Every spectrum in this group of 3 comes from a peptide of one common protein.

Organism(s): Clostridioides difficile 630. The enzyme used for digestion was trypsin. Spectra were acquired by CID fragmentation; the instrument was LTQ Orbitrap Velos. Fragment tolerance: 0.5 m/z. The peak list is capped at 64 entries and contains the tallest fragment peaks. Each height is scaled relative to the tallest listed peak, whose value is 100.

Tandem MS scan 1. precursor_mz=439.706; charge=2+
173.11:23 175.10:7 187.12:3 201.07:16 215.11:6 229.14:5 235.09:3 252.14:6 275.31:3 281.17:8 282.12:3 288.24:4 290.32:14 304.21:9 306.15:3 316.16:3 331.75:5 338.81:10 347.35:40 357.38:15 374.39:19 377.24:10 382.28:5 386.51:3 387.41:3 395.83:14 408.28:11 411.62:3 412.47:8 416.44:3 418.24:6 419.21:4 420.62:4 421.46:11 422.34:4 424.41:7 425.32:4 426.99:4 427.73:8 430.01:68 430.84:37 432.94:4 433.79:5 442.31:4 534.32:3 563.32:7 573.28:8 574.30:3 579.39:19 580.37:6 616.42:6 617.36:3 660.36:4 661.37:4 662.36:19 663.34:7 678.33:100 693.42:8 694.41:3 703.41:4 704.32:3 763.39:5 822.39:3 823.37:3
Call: SIDEQMR (prob. 0.99)
Fragment ions:
ion	m/z
a_2	173.11
y_1	175.10
b_2	201.07
y_2	306.15
b_3	316.16
y_4	563.32
b_5	573.28
b_5 13C	574.30
y_5-18	660.36
y_5	678.33

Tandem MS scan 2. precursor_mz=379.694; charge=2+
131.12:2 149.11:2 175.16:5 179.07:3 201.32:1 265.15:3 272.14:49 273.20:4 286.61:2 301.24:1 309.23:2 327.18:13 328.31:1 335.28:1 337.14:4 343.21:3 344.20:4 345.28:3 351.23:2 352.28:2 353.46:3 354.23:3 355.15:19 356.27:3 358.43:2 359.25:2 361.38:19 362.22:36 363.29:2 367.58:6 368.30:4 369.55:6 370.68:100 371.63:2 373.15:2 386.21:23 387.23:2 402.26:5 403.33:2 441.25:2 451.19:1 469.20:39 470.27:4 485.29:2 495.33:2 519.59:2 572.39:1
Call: EGSVNPR (prob. 0.98)
Fragment ions:
ion	m/z
y_1	175.16
y_2	272.14
b_4-18	355.15
b_4-18 13C	356.27
y_3-18	368.30
prec-18^2	370.68
b_4	373.15
y_3	386.21
y_3 13C	387.23
b_5-18	469.20

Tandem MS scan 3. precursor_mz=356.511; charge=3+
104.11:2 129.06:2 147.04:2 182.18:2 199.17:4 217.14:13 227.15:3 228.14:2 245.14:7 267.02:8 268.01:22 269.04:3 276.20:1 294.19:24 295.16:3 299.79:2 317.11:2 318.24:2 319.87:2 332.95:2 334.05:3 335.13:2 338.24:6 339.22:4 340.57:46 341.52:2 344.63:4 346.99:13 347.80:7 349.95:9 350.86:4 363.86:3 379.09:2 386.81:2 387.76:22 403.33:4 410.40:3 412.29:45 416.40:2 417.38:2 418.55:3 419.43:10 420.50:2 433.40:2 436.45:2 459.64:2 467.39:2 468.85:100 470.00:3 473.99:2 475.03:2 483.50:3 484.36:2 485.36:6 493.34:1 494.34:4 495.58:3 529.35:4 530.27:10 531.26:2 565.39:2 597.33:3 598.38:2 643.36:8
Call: MLEREDFK (prob. 0.99)
Fragment ions:
ion	m/z
a_2	217.14
b_2-18	227.15
b_2	245.14
y_2	294.19
b_6^2	387.76
y_6^2	412.29
y_7^2	468.85
b_4	530.27
b_4 13C	531.26

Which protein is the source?
Tyrosine--tRNA ligase (tyrS, Q18C40).

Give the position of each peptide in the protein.
SIDEQMR (3-9), MLEREDFK (150-157), EGSVNPR (284-290).

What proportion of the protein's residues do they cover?
22 of 402 residues, which is 5%.